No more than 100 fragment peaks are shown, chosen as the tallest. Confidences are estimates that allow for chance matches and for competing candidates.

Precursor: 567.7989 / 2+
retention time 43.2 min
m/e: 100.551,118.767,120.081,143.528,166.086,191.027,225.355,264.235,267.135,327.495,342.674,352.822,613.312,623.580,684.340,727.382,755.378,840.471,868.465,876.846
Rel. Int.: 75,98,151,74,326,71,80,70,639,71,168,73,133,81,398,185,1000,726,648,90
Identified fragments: 120.081 -> Imm-F; 166.086 -> y1+; 267.135 -> y2+; 342.674 -> b7++; 613.312 -> b6+; 684.340 -> b7+; 727.382 -> a8+; 755.378 -> b8+; 840.471 -> a9+; 868.465 -> b9+
Call: RPTGSNAAITF
Estimated confidence: very strong
Molecular formula: C49H79N15O16 | Monoisotopic mass: 1133.5829 Da | Cleavages seen: 5 of 10 | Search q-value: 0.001 | Observed mass: 1133.583 Da | Termini: one end was not made by the enzyme | Order not shown by the fragments: R1-N6

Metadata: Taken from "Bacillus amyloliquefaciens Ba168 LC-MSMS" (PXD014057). This sample is of Bacillus amyloliquefaciens origin. Experimental condition: strain: Ba168 (CGMCC 6462); material: culture supernatant proteins; medium: inorganic nitrogen medium (glucose, ammonium sulfate); time: 72 h; extract: ammonium sulfate precipitate, tryptic digest. The peptides result from digestion with trypsin. Spectrometer: Q Exactive.